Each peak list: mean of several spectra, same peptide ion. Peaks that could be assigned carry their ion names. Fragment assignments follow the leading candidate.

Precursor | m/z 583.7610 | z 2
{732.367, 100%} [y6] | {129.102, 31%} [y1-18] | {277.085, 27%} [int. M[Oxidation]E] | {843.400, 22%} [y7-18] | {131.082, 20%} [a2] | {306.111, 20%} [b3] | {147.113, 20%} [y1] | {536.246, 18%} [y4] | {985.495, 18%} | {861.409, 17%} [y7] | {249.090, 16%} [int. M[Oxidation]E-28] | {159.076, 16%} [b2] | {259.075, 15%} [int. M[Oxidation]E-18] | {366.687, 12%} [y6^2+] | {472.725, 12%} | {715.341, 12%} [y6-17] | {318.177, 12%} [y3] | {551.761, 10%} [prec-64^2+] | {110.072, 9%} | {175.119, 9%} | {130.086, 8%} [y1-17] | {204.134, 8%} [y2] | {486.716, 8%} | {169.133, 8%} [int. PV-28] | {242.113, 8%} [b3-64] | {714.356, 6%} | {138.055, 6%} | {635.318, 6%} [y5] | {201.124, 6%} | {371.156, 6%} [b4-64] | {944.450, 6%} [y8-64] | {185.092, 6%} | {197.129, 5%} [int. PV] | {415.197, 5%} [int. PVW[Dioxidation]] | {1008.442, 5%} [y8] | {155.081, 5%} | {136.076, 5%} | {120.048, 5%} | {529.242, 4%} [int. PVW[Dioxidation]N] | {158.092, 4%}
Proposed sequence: SAM[Oxidation]EPVW[Dioxidation]NGK
Confidence in the match: 99%
Formula: C49H75N13O18S
Calculated monoisotopic mass: 1165.5074 Da
Bond coverage: 8 of 9

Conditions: The sample analysed here came from Escherichia coli. Ion dissociation was performed by HCD.